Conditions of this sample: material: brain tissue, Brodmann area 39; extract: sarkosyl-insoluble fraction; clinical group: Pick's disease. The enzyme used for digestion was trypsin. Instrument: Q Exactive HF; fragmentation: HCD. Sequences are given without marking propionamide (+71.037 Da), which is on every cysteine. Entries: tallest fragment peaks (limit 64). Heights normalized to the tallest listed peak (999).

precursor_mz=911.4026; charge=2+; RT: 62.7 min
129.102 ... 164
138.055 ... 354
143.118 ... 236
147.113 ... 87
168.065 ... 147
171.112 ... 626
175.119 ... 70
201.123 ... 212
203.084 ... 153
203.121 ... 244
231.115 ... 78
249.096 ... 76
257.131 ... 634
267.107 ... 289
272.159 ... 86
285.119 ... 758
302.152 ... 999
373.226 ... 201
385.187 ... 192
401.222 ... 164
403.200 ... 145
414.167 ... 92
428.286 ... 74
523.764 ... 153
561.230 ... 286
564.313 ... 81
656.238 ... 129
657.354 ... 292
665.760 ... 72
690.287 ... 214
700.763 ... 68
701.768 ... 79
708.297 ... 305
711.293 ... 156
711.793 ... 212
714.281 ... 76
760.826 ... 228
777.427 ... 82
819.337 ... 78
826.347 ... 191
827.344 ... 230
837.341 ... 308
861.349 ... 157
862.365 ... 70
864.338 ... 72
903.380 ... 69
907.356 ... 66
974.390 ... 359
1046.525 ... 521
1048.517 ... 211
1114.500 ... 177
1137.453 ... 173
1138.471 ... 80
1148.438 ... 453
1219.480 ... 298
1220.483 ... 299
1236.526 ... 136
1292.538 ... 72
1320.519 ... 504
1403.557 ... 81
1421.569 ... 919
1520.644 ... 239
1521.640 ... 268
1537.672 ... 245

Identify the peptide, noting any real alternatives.
VAMVTTACHEFFEHE (99%)

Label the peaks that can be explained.
| m/z | ion |
|---|---|
| 285.119 | y2 +HE |
| 414.167 | y3 +E |
| 561.230 | y4 +F |
| 708.297 | y5 +F |
| 837.341 | y6 +E |
| 974.390 | y7 +H |
| 1148.438 | y8 +C |
| 1219.480 | y9 +A |
| 1320.519 | y10 +T |
| 1421.569 | y11 +T |
| 711.293 | y11++ |
| 1520.644 | y12 +V |
| 760.826 | y12++ |
| 826.347 | y13++ +M |
| 171.112 | b2 +VA |
| 302.152 | b3 +M |
| 401.222 | b4 +V |
| 1114.500 | b10 |
| 1537.672 | b13 +FFE |
| 267.107 | y2-H2O |
| 690.287 | y5-H2O |
| 819.337 | y6-H2O |
| 1403.557 | y11-H2O |
| 143.118 | a2 |
| 373.226 | a4 |
| 201.123 | internal-VT |
| 203.084 | internal-AM |
| 203.121 | internal-MV-CO |
| 231.115 | internal-MV |
| 403.200 | internal-AMVT |
| 711.793 | y11++ M+1 |
| 1220.483 | y9 M+1 |
| 1521.640 | y12 M+1 |

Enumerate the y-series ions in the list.
y2, y3, y4, y5, y6, y7, y8, y9, y10, y11, y12 and y13.

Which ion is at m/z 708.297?
The ion at m/z 708.297 is y5, corresponding to the last 5 residues (FFEHE), charge 1+.